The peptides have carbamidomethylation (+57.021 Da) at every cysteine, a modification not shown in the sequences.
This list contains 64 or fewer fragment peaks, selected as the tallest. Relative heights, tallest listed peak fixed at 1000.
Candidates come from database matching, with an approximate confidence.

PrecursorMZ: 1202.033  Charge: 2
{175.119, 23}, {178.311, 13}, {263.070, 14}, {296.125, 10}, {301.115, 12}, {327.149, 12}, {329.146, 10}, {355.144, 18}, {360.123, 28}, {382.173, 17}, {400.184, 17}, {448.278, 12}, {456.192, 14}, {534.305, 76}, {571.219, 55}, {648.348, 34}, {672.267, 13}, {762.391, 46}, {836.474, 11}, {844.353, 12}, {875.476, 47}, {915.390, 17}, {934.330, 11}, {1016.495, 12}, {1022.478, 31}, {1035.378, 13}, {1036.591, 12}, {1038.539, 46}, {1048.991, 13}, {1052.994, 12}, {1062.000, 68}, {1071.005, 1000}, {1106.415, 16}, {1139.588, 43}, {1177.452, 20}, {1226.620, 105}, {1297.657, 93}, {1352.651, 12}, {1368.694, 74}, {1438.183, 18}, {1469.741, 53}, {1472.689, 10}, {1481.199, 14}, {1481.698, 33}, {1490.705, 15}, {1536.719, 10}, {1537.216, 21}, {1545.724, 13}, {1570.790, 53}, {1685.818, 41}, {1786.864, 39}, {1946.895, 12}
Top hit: M(+15.99)DPPCTN(+0.98)TTAASTYLNNPYVR - 0.99
PTMs: oxidation on M1 and deamidation on N7 | Calculated monoisotopic mass: 2402.0519 Da | Matched intensity: 86% | Cleavages seen: 17 of 20 | Taxon: Homo sapiens | Observed mass: 2402.051 Da
Peak annotations: 175.119 -> y1, 263.070 -> b2, 296.125 -> b3-CH4SO, 355.144 -> int(PPC), 360.123 -> b3, 456.192 -> int(PPCT), 534.305 -> y4, 571.219 -> int(PPCTN(+0.98)), 648.348 -> y5, 672.267 -> int(PPCTN(+0.98)T), 762.391 -> y6, 875.476 -> y7, 934.330 -> b8, 1022.478 -> y18++, 1035.378 -> b9, 1038.539 -> y8, 1062.000 -> y19-H2O++, 1071.005 -> y19++, 1106.415 -> b10, 1139.588 -> y9, 1177.452 -> b11, 1226.620 -> y10, 1297.657 -> y11, 1368.694 -> y12, 1469.741 -> y13, 1570.790 -> y14, 1685.818 -> y15, 1786.864 -> y16, 1946.895 -> y17

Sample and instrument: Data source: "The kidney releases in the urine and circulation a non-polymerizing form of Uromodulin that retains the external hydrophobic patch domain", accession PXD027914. The sample under study is from Homo sapiens. Sample conditions: method: Orbitrap Fusion Lumos, trypsin digest, EThcD. The proteins underwent trypsin digestion. Fragmentation | HCD.